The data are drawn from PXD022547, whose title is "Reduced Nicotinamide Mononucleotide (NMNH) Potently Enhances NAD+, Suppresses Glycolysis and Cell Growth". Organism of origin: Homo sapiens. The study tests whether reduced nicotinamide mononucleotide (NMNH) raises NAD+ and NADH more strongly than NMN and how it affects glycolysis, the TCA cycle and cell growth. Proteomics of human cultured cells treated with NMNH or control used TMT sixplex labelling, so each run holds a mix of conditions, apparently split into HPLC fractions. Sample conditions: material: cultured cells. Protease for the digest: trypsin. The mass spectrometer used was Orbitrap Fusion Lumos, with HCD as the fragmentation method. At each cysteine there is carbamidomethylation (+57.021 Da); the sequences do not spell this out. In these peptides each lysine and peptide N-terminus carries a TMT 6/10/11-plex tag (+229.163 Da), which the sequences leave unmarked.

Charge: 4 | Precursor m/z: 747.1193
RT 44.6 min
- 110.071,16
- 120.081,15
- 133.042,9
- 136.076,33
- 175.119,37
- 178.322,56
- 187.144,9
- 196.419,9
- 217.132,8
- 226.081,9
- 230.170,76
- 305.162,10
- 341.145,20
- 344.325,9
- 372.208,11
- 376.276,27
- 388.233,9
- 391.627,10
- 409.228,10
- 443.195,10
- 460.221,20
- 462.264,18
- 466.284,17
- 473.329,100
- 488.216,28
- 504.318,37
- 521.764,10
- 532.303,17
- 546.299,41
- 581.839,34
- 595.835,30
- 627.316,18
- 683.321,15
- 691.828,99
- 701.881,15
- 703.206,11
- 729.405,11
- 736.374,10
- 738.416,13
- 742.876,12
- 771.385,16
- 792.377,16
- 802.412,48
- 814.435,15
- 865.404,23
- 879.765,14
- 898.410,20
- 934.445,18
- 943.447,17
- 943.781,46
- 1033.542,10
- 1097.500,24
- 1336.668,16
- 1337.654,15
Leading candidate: GTGKECVPNSN(deam)ERYYGYTGAFR
Confidence: moderate
Alternatives: GTGKECVPN(deam)SNERYYGYTGAFR - very low
Measured neutral mass: 2984.448 Da
Annotation (top candidate):
175.119 → y1+
771.385 → y7+
934.445 → y8+
1097.500 → y9+
627.316 → y10++
691.828 → y11++
898.410 → y15++
388.233 → b2+
466.284 → b5++
546.299 → b6++
595.835 → b7++
802.412 → b11++
305.162 → y2-NH3+
683.321 → y11-NH3++
736.374 → b10-NH3++
120.081 → immonium F
133.042 → immonium C(cam)
136.076 → immonium Y
230.170 → cleaved tag